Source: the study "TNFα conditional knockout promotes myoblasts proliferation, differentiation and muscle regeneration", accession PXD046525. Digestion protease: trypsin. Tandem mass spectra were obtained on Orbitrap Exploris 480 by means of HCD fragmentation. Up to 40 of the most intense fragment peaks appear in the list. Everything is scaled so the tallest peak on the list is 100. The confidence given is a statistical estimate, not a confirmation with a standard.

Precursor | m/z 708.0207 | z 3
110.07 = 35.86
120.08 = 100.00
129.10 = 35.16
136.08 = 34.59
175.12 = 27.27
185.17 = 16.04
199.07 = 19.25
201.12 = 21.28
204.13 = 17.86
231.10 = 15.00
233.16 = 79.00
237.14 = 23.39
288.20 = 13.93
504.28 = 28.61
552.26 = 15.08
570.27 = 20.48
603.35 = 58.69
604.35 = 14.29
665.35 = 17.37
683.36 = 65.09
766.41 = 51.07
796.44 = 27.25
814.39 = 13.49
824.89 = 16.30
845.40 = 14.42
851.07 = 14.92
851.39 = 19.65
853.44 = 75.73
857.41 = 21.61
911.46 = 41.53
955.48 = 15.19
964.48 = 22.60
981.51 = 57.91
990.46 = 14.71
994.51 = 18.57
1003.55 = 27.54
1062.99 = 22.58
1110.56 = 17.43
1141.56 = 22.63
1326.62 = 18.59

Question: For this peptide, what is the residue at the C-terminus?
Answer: Arginine, R.

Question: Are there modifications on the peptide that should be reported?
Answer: None.

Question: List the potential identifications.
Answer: HVTMTLLDTEQSYVESLR (firm)

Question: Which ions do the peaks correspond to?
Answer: imm(H) (110.07), imm(Y) (136.08), y1 (175.12), internal-VT (201.12), internal-TE (231.10), b2 (237.14), y2 (288.20), y4 (504.28), b5-H2O (552.26), b5 (570.27), y5 (603.35), b6-H2O (665.35), b6 (683.36), y6 (766.41), b7 (796.44), y7 (853.44), b8 (911.46), y8-NH3 (964.48), y8 (981.51), b9-H2O (994.51), y9 (1110.56), b10 (1141.56), y11 (1326.62)